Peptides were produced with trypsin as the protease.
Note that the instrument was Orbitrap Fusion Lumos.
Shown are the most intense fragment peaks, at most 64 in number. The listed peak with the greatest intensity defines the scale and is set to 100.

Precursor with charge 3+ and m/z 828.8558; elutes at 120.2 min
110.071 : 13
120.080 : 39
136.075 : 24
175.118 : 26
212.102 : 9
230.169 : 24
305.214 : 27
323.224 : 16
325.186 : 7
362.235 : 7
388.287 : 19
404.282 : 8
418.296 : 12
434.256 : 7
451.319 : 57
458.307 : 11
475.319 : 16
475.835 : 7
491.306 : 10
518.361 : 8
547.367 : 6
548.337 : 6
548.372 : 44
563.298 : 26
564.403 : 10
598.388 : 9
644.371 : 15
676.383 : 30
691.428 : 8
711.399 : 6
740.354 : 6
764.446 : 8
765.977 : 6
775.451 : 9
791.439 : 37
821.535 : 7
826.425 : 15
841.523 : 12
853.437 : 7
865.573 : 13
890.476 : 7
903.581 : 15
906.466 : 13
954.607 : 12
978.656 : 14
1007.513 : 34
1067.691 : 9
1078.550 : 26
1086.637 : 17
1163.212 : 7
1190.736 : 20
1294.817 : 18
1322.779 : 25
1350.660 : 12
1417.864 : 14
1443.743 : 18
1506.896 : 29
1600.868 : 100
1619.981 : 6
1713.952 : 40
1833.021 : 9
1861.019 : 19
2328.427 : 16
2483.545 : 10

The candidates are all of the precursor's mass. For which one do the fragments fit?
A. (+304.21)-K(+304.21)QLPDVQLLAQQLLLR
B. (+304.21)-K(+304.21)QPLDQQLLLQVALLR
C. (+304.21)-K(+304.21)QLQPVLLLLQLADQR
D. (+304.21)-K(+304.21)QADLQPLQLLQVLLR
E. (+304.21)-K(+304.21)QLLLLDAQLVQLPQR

It's A: (+304.21)-K(+304.21)QLPDVQLLAQQLLLR. In terms of matched b and y ions, the counts are 12 for A, 5 for B, 6 for C, 4 for D and 5 for E.

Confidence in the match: 99%
Annotation: 175.118: y1, 305.214: intact tag, 765.977: b8 2+, 841.523: y7, 865.573: b2, 954.607: y8, 978.656: b3, 1067.691: y9, 1190.736: b5, 1294.817: y11, 1417.864: b7, 1506.896: y13, 1619.981: y14